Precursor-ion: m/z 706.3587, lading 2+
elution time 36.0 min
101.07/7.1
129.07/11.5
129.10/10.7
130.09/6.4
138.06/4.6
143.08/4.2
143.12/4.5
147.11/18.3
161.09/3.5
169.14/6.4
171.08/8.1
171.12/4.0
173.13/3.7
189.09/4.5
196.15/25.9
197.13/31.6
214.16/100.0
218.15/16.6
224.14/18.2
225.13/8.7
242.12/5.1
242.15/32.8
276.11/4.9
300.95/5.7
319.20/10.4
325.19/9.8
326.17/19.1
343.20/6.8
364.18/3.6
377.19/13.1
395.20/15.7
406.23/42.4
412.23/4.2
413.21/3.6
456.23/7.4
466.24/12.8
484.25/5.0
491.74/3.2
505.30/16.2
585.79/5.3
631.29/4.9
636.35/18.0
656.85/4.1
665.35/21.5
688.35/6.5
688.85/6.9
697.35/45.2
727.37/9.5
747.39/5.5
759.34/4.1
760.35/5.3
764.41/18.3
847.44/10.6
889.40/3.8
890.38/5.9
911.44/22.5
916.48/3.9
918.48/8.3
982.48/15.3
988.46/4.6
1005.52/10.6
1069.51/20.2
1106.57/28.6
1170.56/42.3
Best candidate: QITSAM[+15.9949]QMVSTAK
Match probability: 99%
Mods: oxidation on M6; Elemental formula: C57H102N16O21S2; Precursor mass error: +12.9 ppm; Matched intensity: 75%; Backbone bonds with an ion: 11 of 12; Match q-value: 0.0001; Precursor neutral mass: 1410.703 Da; Order not fixed by the main ion series: Q1-I2
Peak annotations:
101.07/7.1 "a(1)"
129.07/11.5 "n/a"
129.10/10.7 "y(1)-H2O"
130.09/6.4 "y(1)-NH3"
138.06/4.6 "n/a"
143.08/4.2 "n/a"
143.12/4.5 "n/a"
147.11/18.3 "y(1)"
161.09/3.5 "internal TS-CO"
169.14/6.4 "n/a"
171.08/8.1 "internal TS-H2O"
171.12/4.0 "n/a"
173.13/3.7 "n/a"
189.09/4.5 "internal TS"
196.15/25.9 "n/a"
197.13/31.6 "n/a"
214.16/100.0 "a(2)"
218.15/16.6 "y(2)"
224.14/18.2 "b(2)-H2O"
225.13/8.7 "b(2)-NH3"
242.12/5.1 "n/a"
242.15/32.8 "b(2)"
276.11/4.9 "internal M[+15.9949]Q"
300.95/5.7 "n/a"
319.20/10.4 "y(3)"
325.19/9.8 "b(3)-H2O"
326.17/19.1 "b(3)-NH3"
343.20/6.8 "b(3)"
364.18/3.6 "n/a"
377.19/13.1 "n/a"
395.20/15.7 "n/a"
406.23/42.4 "y(4)"
412.23/4.2 "b(4)-H2O"
413.21/3.6 "b(4)-NH3"
456.23/7.4 "y(8)^2"
466.24/12.8 "n/a"
484.25/5.0 "b(5)-NH3"
491.74/3.2 "y(9)^2"
505.30/16.2 "y(5)"
585.79/5.3 "y(11)^2"
631.29/4.9 "b(6)-NH3"
636.35/18.0 "y(6)"
656.85/4.1 "n/a"
665.35/21.5 "n/a"
688.35/6.5 "n/a"
688.85/6.9 "n/a"
697.35/45.2 "precursor-H2O^2"
727.37/9.5 "n/a"
747.39/5.5 "y(7)-NH3"
759.34/4.1 "b(7)-NH3"
760.35/5.3 "n/a"
764.41/18.3 "y(7)"
847.44/10.6 "y(8)-CH4SO"
889.40/3.8 "b(8)-H2O"
890.38/5.9 "b(8)-NH3"
911.44/22.5 "y(8)"
916.48/3.9 "n/a"
918.48/8.3 "y(9)-CH4SO"
982.48/15.3 "y(9)"
988.46/4.6 "b(9)-H2O"
1005.52/10.6 "y(10)-CH4SO"
1069.51/20.2 "y(10)"
1106.57/28.6 "y(11)-CH4SO"
1170.56/42.3 "y(11)"

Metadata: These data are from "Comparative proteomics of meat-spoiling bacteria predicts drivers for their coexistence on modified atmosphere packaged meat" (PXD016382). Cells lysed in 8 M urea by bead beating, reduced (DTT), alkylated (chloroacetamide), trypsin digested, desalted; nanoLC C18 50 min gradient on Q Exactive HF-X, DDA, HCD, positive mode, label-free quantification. Sample conditions: material: bacterial cells; medium: meat simulation medium; time: exponential growth phase. enzyme=trypsin. Fragmentation by HCD; spectra measured on Q Exactive HF-X.